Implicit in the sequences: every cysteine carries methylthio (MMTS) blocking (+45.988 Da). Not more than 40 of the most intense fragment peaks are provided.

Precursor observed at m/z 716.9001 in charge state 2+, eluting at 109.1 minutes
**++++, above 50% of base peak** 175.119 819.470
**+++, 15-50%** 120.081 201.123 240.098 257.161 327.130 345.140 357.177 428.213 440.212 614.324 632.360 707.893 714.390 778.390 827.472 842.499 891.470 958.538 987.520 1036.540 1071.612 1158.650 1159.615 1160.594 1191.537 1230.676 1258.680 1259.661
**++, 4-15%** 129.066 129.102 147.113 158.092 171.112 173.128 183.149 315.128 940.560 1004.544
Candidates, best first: {"[Acetyl]-SQSLRPYLTAVR": 0.90}
Molecular formula: C63H105N19O19 | Precursor mass error: +1.6 ppm | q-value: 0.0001 | Protein's organism: Saccharomyces cerevisiae | Measured neutral mass: 1431.786 Da | Order not fixed by the main ion series: S1-S3, L4-R5, P6-L8, T9-A10
Ions assigned: y1 at 175.119, y7 at 819.470, b5 at 614.324, b10 at 1159.615, a11 at 1230.676, precursor-H2O 2+ at 707.893, b11 at 1258.680, b3-H2O at 327.130, y8-NH3 at 958.538, y2-NH3 at 257.161, b2-H2O at 240.098, b8 at 987.520, y10-NH3 at 1158.650, b3 at 345.140, b4-H2O at 440.212, int(SL) at 201.123, int(SL-CO) at 173.128, y1-NH3 at 158.092, int(AV) at 171.112

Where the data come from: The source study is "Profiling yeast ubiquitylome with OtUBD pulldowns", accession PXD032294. Sample source (organism): Saccharomyces cerevisiae. Experimental condition: material: whole cell lysate, affinity pulldown eluate; medium: YPD; time: mid-exponential phase. The proteins were cleaved with trypsin. Spectra were acquired on Q Exactive.